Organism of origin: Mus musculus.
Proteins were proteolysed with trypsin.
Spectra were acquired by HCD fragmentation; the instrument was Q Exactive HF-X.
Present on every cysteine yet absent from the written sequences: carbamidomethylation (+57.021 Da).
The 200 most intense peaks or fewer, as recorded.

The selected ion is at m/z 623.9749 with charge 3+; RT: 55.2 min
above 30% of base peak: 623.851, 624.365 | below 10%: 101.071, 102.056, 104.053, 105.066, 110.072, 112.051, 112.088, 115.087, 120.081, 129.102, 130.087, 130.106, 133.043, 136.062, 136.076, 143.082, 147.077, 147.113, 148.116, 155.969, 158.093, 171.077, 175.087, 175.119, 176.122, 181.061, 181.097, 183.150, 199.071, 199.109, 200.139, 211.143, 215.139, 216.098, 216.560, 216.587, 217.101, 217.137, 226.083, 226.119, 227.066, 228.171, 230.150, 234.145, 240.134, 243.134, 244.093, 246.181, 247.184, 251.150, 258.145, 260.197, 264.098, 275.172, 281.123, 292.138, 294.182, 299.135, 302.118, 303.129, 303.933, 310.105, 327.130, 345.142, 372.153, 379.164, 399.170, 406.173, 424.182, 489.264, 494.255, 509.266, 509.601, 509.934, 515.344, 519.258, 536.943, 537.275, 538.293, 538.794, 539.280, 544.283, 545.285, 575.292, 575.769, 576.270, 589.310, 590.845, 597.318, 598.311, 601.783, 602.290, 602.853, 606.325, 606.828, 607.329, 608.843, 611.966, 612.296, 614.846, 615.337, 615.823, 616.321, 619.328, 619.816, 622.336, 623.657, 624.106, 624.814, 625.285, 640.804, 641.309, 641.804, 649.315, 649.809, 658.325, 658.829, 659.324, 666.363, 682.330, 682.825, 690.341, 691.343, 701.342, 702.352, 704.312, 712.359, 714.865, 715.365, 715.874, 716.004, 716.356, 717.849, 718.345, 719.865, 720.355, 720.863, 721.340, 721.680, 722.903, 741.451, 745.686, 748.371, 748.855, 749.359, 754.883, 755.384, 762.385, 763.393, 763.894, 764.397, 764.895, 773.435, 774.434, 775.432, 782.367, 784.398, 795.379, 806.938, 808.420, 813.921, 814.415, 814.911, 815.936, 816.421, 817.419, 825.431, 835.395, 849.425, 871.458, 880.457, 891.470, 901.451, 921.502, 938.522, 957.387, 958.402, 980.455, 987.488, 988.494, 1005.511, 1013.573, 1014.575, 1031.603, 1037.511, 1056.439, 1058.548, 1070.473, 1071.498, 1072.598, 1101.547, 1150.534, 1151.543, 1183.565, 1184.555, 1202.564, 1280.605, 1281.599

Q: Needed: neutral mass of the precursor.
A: Neutral mass = 3 × (m/z − 1.00728) = 1868.903 Da.

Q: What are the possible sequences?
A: ENTPLLNCARPDQDVK (prob. 0.99)

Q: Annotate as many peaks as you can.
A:
ion	m/z
Q immonium	101.071
a1	102.056
R-17 immonium	112.088
y1-18	129.102
y1-17	130.087
y1-18 13C	130.106
C(cam) immonium	133.043
y1	147.113
y1 13C	148.116
a2	216.098
a2 13C	217.101
b2-18	226.083
b2-17	227.066
y2-18	228.171
b2	244.093
y2	246.181
y2 13C	247.184
b3-18	327.130
b3	345.142
b4-18	424.182
y4	489.264
y13(3+)	509.266
y13(3+) 13C	509.601
y13(3+) 13C2	509.934
y10(2+)	601.783
y10(2+) 13C	602.290
y11-18(2+)	649.315
y11(2+)	658.325
y11(2+) 13C	658.829
b12-18(2+)	682.330
y6	701.342
y12(2+)	714.865
y12(2+) 13C	715.365
y13-17(2+)	754.883
y13-17(2+) 13C	755.384
y13(2+)	763.393
y13(2+) 13C	763.894
y13(2+) 13C2	764.397
y13(2+) 13C3	764.895
y14(2+)	813.921
y14(2+) 13C	814.415
y14(2+) 13C2	814.911
y9-17	1071.498
y10-18	1184.555
y10	1202.564